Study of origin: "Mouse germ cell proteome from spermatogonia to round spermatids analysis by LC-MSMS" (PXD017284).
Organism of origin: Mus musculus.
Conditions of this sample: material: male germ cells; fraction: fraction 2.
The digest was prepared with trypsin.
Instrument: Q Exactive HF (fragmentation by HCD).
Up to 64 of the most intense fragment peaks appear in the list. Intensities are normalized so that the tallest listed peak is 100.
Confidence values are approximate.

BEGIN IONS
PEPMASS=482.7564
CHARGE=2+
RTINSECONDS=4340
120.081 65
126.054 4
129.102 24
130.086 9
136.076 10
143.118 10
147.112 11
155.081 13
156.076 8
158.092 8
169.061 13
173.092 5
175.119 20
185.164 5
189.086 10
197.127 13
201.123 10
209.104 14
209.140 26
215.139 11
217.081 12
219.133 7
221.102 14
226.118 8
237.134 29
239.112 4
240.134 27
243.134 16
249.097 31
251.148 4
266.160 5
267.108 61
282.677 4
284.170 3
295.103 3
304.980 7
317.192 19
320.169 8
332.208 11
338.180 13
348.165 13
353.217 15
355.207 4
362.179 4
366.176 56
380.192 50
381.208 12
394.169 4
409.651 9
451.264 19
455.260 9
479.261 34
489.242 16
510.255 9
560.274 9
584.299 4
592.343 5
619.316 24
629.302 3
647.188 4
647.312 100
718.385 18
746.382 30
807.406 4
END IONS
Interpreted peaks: 219.133 [y2], 455.260 [y4], 584.299 [y5], 169.061 [b2], 381.208 [b4], 510.255 [b5], 647.312 [b6], 746.382 [b7], 201.123 [y2-H2O], 629.302 [b6-H2O], 240.134 [a3], 353.217 [a4], 619.316 [a6], 718.385 [a7], 348.165 [internal EHV-H2O], 362.179 [internal LEH-H2O], 366.176 [internal EHV], 380.192 [internal LEH], 479.261 [internal VLEH]
Suggested sequence: [-17.0265]-QGVLEHVLS
Confidence: near certain, 99%
Could also be: none in contention
Modifications: cyclisation to pyroglutamate on the N-terminus
Elemental formula: C43H69N11O14
Share of listed intensity explained: 43%
Backbone bonds with an ion: 5 of 8
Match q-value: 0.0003
Protein: DNA replication complex GINS protein PSF1 (Gins1, Q9CZ15)
Order not fixed by the main ion series: Q1-G2, V3-L4, L8-S9